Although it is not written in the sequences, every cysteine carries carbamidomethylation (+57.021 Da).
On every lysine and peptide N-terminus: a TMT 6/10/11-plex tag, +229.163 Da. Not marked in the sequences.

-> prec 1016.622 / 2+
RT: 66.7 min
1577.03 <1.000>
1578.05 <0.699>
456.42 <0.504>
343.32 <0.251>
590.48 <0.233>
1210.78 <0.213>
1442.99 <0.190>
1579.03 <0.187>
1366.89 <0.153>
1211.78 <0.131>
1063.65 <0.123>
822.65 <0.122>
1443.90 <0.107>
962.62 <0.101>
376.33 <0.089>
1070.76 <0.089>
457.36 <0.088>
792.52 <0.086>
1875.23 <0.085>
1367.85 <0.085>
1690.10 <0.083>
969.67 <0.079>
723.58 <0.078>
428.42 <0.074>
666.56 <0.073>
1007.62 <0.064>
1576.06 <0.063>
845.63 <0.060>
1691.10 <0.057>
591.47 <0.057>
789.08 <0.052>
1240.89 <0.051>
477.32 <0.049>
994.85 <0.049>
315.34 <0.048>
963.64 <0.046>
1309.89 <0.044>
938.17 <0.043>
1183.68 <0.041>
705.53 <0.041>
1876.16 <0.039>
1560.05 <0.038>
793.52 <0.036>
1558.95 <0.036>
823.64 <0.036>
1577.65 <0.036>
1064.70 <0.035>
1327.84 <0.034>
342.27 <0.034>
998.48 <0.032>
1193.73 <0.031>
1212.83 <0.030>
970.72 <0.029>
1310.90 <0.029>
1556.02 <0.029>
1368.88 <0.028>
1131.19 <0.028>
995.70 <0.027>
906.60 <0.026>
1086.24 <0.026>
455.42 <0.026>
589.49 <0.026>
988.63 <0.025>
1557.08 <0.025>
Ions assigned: a1 (315.34); b1 (343.32); y1 (376.33); a2 (428.42); b2 (456.42); b2 13C (457.36); y2 (477.32); y3 (590.48); y3 13C (591.47); b4 (666.56); b5 (723.58); y13++ (789.08); y5 (792.52); y5 13C (793.52); b6 (822.65); b6 13C (823.64); y14++ (845.63); y7 (962.62); y7 13C (963.64); b7 (969.67); b7 13C (970.72); p-H2O++ (1007.62); y8 (1063.65); y8 13C (1064.70); b8 (1070.76); y9-NH3 (1193.73); y9 (1210.78); y9 13C (1211.78); b10 (1240.89); b11 (1327.84); y11 (1366.89); y11 13C (1367.85); b12 (1442.99); b12 13C (1443.90); b13 (1556.02); b13 13C (1557.08); y13-H2O (1558.95); y13 (1577.03); y14 (1690.10); y14 13C (1691.10)
Possible peptides:
1. LIPLGVFTGLSN(+0.98)LTK, very strong, 99%
Cleavages seen: 12 of 14 | Taxon: Mus musculus | Order taken from the database: P3-L4, G9-L10

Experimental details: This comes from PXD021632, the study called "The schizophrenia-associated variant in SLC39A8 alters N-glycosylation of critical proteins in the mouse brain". Sample origin: Mus musculus. Cortex lysed in SDS, S-trap tryptic digestion, N-glycopeptide enrichment by HILIC and multi-lectin (ConA, WGA, RCA120), PNGase F deglycosylation, TMT 10-plex labelling, high-pH fractionation into 15 fractions, Orbitrap Fusion Lumos LC-MS/MS. Sample conditions: material: cerebral cortex; time: adult; extract: N-glycopeptides (HILIC and multi-lectin enrichment, PNGase F deglycosylated); fraction: 15. The digestion used trypsin. Tandem mass spectra were obtained on Orbitrap Fusion Lumos by means of CID fragmentation. Expect fragment mass errors of up to 0.5 m/z.